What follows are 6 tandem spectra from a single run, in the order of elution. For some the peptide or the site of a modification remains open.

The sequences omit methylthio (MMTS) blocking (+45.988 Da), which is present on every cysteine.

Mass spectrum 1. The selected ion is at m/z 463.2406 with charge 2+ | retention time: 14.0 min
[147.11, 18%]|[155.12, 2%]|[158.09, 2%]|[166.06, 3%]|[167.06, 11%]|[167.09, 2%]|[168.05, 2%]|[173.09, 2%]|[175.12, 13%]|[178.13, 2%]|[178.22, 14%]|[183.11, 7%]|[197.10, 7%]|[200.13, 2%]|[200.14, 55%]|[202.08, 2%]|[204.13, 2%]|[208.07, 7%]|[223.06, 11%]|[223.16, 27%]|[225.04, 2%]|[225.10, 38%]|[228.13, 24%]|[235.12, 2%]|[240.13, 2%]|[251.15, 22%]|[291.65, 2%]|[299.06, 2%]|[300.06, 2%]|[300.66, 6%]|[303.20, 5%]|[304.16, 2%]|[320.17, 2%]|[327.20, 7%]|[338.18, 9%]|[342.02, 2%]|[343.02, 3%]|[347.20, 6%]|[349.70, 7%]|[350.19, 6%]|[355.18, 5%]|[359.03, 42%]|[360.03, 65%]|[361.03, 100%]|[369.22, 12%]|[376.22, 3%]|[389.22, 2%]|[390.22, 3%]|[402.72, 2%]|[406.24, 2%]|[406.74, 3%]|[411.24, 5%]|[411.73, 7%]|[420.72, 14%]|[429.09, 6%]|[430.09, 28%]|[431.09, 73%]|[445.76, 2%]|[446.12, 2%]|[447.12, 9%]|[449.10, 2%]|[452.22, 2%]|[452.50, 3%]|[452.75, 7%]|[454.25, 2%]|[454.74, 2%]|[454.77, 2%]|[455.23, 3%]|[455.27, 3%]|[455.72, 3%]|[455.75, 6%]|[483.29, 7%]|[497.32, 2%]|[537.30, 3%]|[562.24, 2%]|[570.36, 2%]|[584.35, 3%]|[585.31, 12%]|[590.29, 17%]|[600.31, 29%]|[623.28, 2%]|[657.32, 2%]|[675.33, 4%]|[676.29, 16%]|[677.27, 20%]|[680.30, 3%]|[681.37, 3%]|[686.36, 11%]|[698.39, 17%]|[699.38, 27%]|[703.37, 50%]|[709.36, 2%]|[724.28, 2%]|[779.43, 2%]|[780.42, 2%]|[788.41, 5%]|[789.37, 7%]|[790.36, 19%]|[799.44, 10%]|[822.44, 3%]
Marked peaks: 147.11 is y1 +K, 303.20 is y3 +GV, 675.33 is y6 +EQN(+0.98), 788.41 is y7 +L, 251.15 is b2 +HL, 623.28 is b5 +EQN(+0.98), 680.30 is b6 +G, 657.32 is y6-H2O, 223.16 is a2
ID: HLEQN(+0.98)GVK (confidence 0.45); something else (confidence 0.55)
Observed mass: 924.467 Da

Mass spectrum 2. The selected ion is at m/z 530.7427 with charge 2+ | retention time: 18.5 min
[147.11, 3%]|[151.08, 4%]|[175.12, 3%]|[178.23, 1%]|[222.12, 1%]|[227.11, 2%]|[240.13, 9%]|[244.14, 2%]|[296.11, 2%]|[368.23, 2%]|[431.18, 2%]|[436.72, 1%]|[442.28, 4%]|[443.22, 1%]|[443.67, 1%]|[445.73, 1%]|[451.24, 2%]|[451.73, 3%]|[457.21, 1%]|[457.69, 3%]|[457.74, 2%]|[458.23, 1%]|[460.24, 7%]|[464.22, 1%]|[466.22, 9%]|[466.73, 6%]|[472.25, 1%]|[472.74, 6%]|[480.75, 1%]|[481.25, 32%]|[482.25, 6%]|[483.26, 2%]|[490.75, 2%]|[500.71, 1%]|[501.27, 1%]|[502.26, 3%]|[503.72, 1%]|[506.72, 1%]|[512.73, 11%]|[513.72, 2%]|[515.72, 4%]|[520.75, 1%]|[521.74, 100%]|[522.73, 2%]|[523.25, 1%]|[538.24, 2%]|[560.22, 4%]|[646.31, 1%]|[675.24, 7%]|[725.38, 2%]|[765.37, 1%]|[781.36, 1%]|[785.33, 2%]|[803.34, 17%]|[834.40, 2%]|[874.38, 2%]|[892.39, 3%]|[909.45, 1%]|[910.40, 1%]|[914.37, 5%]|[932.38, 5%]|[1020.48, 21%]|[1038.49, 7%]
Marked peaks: 147.11 is y1 +K, 296.11 is y2 +C, 560.22 is y4 +E(+21.98)L, 675.24 is y5 +D, 803.34 is y6 +K, 466.22 is y7++ +K, 501.27 is b4, 765.37 is b6 +E(+21.98)L, 914.37 is b7 +C, 457.69 is b7++, 785.33 is y6-H2O, 457.21 is y7-H2O++, 240.13 is b2-H2O, 368.23 is b3-H2O, 483.26 is b4-H2O, 521.74 is parent-H2O++, 523.25 is internal KKDE(+21.98)
ID: EKKDELCK plus a sodium ion in place of a proton (+21.982 Da), site not determined (confidence 0.90)
Source protein: DNA topoisomerase 2-alpha (Top2a, Q01320) | Observed mass: 1059.471 Da

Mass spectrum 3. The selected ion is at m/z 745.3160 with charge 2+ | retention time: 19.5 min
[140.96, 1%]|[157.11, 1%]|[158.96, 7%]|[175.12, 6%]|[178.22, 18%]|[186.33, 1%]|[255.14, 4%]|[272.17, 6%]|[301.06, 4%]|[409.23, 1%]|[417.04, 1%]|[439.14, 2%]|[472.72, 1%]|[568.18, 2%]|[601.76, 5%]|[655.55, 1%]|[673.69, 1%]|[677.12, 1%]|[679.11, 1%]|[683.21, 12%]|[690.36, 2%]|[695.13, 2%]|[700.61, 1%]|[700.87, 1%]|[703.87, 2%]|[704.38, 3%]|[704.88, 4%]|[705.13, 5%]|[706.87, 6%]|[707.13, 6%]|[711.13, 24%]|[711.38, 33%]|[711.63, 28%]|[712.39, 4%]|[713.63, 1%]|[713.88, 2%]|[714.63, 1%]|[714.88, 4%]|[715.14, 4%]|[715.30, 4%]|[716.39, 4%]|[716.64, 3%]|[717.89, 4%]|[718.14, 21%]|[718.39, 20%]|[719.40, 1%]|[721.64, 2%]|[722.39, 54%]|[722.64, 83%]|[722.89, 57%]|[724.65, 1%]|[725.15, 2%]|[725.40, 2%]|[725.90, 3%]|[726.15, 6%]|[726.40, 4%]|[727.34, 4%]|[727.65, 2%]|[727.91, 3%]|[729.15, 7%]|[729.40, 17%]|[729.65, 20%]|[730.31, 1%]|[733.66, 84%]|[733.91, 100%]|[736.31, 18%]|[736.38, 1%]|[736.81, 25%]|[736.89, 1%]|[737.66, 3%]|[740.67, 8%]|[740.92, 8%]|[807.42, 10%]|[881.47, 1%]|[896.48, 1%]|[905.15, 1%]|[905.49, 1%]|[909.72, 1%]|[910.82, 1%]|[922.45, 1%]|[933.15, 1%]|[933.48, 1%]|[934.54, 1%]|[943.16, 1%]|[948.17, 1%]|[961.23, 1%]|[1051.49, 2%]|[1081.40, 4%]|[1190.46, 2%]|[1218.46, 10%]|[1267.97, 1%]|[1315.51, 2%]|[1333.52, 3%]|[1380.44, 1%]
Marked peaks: 175.12 is y1 +R, 272.17 is y2 +P, 409.23 is y3 +H, 736.38 is y6 +QAQ, 807.42 is y7 +A, 922.45 is y8 +D, 1051.49 is y9 +E, 439.14 is b4, 568.18 is b5 +E, 683.21 is b6 +D, 1081.40 is b10, 1218.46 is b11 +H, 1315.51 is b12 +P, 157.11 is y1-H2O, 255.14 is y2-NH3, 1190.46 is a11, 736.31 is parent-H2O++, 736.81 is parent-NH3++
ID: ASEEEDAQAQHPR, carrying a sodium ion in place of a proton (+21.982 Da) at an undetermined site (confidence 0.40); something else (confidence 0.60)
Observed mass: 1488.617 Da

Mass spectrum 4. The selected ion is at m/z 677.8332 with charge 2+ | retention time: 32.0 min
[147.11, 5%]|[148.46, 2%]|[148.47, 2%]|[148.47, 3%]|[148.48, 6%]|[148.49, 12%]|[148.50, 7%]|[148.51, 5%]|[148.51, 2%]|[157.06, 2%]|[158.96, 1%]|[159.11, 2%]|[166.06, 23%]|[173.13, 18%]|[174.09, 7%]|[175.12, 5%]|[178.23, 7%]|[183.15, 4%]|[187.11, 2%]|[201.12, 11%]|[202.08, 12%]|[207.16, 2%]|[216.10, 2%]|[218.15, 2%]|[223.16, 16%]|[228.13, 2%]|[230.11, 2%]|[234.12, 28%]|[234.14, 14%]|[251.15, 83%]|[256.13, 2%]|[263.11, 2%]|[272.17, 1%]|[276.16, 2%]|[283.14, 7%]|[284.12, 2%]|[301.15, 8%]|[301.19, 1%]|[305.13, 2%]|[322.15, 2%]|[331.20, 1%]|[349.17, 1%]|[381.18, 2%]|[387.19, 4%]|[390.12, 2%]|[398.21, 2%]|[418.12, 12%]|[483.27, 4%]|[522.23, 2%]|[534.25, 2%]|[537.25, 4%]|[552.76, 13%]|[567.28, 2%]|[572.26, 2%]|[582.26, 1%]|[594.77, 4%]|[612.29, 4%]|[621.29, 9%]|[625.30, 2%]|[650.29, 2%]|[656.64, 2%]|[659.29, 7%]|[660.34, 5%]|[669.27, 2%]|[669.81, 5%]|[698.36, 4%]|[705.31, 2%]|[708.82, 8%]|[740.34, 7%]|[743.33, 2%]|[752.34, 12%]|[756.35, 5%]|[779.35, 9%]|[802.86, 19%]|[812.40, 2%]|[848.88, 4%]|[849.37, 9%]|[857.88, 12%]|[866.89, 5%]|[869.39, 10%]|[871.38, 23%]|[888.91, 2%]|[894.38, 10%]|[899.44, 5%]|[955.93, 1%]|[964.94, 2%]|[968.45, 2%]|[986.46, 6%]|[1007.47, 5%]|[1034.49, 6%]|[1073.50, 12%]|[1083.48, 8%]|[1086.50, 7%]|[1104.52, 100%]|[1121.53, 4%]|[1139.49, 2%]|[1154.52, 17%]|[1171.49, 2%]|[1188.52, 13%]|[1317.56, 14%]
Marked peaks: 147.11 is y1 +K, 234.14 is y2 +S, 349.17 is y3 +N(+0.98), 534.25 is y5 +GQ, 621.29 is y6 +S, 779.35 is y8 +GT, 894.38 is y9 +D, 1007.47 is y10 +I, 1104.52 is y11 +P, 552.76 is y11++, 251.15 is b2 +LH, 1121.53 is b11, 705.31 is y7-NH3, 381.18 is y8-H2O++, 1086.50 is y11-H2O, 612.29 is y12-H2O++, 223.16 is a2, 387.19 is internal IDGT
ID: LHPIDGTSGQN(+0.98)SK (confidence 0.95)
Modified residues: deamidation on N11 | Theoretical neutral mass: 1353.6525 Da | Source protein: Inactive tyrosine-protein kinase PRAG1 (Prag1, Q571I4) | Observed mass: 1353.652 Da

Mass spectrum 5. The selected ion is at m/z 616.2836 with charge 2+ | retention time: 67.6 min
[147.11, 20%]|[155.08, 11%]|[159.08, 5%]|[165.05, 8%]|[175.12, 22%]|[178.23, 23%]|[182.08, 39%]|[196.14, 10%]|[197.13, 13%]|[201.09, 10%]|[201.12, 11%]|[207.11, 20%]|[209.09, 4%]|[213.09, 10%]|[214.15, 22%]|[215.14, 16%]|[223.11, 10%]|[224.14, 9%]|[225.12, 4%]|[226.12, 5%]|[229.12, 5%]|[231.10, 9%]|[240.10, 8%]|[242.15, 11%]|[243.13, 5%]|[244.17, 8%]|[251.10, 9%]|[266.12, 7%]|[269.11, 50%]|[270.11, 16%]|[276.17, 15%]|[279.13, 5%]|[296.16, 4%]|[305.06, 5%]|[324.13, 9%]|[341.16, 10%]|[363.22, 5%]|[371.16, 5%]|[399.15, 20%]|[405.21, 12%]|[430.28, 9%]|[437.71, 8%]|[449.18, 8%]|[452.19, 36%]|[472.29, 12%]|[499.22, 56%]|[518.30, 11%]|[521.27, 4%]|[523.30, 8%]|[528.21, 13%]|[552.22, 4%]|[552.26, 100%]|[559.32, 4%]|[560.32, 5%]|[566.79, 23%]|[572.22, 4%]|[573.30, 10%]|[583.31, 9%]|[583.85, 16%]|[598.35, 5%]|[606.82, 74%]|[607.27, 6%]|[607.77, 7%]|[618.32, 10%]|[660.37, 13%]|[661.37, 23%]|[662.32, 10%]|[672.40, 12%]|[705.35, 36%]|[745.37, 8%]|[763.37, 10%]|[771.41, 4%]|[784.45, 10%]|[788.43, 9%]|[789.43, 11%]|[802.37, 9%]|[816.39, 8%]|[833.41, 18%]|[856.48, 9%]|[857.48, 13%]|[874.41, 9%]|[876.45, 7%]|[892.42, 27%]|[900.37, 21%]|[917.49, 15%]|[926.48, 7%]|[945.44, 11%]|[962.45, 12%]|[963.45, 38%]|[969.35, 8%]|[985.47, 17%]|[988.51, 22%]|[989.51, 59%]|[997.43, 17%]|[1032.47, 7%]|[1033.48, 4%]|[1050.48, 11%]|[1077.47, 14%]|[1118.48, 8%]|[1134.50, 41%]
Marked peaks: 175.12 is y1 +R, 276.17 is y2 +T, 405.21 is y3 +E, 618.32 is y5 +NV, 705.35 is y6 +S, 833.41 is y7 +Q, 962.45 is y8 +E, 1077.47 is y9 +D, 1134.50 is y10 +G, 155.08 is b2 +PG, 270.11 is b3 +D, 399.15 is b4 +E, 816.39 is y7-NH3, 371.16 is a4, 607.27 is parent-H2O++, 607.77 is parent-NH3++
ID: PGDEQSNVETR (confidence 0.99)
Modified residues: none | Theoretical neutral mass: 1230.5477 Da | Source protein: Guanine nucleotide-binding protein-like 3 (Gnl3, Q8CI11) | Observed mass: 1230.553 Da

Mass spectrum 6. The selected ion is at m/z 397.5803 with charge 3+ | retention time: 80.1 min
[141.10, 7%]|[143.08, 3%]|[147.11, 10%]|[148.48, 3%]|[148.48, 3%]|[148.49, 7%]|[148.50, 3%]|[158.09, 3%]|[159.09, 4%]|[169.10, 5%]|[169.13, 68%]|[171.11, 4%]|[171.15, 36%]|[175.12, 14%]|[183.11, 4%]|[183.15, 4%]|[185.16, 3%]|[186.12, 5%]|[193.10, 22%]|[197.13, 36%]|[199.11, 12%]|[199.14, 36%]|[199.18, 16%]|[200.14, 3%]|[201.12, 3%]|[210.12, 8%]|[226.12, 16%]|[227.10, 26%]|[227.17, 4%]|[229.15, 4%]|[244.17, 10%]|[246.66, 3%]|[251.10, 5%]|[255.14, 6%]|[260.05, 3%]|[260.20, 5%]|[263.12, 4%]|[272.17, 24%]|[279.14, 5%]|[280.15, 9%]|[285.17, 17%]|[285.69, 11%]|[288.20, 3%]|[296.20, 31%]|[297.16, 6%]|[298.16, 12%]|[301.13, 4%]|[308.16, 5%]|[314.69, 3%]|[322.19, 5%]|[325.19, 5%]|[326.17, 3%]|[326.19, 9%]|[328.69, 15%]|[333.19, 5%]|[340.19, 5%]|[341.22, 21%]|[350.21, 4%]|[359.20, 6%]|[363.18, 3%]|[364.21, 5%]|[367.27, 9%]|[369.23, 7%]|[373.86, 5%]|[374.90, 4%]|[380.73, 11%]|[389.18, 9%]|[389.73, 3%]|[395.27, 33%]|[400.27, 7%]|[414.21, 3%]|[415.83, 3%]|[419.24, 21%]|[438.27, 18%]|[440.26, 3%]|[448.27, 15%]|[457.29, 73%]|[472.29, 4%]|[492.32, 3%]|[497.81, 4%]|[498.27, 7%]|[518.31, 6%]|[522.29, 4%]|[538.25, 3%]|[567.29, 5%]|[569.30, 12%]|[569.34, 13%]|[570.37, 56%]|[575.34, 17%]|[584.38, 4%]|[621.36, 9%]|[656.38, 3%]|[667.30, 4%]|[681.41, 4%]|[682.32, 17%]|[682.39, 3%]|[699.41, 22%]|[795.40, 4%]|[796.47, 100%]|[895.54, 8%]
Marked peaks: 175.12 is y1 +R, 272.17 is y2 +P, 400.27 is y3 +K, 457.29 is y4 +G, 229.15 is y4++, 570.37 is y5 +L, 285.69 is y5++, 699.41 is y6 +E, 350.21 is y6++, 796.47 is y7 +P, 895.54 is y8 +V, 448.27 is y8++, 497.81 is y9++ +V, 197.13 is b2 +PV, 296.20 is b3 +V, 395.27 is b4 +V, 492.32 is b5 +P, 621.36 is b6 +E, 158.09 is y1-NH3, 255.14 is y2-NH3, 440.26 is y4-NH3, 681.41 is y6-H2O, 682.39 is y6-NH3, 389.73 is y7-H2O++, 169.13 is a2, 367.27 is a4, 171.11 is internal LG, 171.15 is internal VV-CO, 186.12 is internal GK, 199.11 is internal PE-CO, 199.14 is internal VV, 227.10 is internal PE, 308.16 is internal VPE-H2O, 326.17 is internal VPE, 340.19 is internal PEL
ID: PVVVPELGKPR (confidence 0.99)
Modified residues: none | Theoretical neutral mass: 1189.7183 Da | Source protein: Nuclear receptor corepressor 2 (Ncor2, Q9WU42) | Observed mass: 1189.719 Da

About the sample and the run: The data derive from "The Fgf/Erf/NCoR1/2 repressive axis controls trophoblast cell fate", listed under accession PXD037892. Sample species: Mus musculus. Experimental condition: strain: TSGFP trophoblast stem cell line; material: trophoblast stem cells; genotype: Tbl1x-3xFlag overexpression; treatment: PD0325901; dose: 3 µM; extract: anti-FLAG co-immunoprecipitation of nuclear extract, on-bead digest; method: Orbitrap Fusion Lumos. Protein digestion was performed with trypsin. For these spectra the fragmentation method was HCD.